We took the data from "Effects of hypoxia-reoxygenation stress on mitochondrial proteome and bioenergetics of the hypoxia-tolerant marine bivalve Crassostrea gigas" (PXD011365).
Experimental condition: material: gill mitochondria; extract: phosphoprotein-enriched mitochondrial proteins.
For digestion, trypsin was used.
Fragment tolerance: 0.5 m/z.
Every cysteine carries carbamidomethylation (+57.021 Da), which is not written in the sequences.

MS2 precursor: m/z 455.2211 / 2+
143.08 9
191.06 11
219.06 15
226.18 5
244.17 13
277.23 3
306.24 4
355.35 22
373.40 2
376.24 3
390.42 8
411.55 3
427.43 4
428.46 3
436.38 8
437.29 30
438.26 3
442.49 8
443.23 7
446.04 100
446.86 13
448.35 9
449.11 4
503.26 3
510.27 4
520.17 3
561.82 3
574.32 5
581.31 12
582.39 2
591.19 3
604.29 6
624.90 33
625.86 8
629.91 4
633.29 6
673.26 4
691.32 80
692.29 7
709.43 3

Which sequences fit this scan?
{"SMSTLNEK": 0.99}

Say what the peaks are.
503.26 = y4; 604.29 = y5 +T; 691.32 = y6 +S; 219.06 = b2 +SM; 306.24 = b3 +S; 520.17 = b5 +TL; 673.26 = y6-H2O; 191.06 = a2; 446.04 = prec-H2O(2+); 692.29 = y6 isotope